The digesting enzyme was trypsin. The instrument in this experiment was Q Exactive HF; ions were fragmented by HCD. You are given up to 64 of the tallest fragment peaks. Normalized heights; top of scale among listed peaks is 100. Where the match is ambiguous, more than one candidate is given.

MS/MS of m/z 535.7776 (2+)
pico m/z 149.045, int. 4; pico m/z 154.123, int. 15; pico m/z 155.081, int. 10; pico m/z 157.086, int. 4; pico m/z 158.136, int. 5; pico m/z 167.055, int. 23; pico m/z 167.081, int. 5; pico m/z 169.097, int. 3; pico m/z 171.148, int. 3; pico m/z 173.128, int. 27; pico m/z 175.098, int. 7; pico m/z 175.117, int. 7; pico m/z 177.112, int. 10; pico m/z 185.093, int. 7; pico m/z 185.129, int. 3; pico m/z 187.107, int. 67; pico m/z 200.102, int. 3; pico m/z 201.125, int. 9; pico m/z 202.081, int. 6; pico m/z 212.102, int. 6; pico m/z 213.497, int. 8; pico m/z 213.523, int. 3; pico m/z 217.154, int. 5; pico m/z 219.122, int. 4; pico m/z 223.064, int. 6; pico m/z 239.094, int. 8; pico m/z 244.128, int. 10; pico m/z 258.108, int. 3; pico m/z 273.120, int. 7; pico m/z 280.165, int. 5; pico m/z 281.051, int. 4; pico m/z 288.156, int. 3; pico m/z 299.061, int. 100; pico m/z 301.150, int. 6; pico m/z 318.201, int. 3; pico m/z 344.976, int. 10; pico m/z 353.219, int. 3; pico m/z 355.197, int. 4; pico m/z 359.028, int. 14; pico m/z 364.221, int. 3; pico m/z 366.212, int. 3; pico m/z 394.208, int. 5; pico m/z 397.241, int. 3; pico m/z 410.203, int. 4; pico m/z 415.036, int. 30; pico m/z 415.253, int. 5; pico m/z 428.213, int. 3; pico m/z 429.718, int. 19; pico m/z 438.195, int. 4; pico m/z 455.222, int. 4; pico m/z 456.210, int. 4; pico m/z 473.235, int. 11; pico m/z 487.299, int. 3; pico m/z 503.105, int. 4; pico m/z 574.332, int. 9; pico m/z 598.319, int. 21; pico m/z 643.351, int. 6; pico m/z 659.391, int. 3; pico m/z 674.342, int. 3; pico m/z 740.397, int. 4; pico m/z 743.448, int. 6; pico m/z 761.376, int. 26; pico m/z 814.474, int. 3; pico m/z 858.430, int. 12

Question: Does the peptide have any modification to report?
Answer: No, nothing to report.

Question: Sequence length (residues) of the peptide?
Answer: Its length is 12 residues.

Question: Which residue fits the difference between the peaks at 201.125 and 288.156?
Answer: The gap is 87.031, which matches serine (S), residue mass 87.032.

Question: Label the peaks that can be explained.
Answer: 187.11 = y2; 244.13 = y3; 301.15 = y4; 598.32 = y7; 201.13 = b2; 288.16 = b3; 473.24 = b5; 169.10 = y2-H2O; 455.22 = b5-H2O; 456.21 = b5-NH3; 173.13 = a2; 212.10 = internal-GGP; 273.12 = internal-SNA; 355.20 = internal-PSLG

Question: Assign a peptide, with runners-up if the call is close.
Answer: SLSNAPSLGGPA
Posterior probability: 99%

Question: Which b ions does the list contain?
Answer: b2, b3 and b5.

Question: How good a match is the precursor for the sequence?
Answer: The m/z should be 535.7775 in theory, so the error is +0.2 ppm.

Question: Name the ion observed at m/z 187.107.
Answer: m/z 187.107 is y2: the last 2 residues (PA), charge 1+.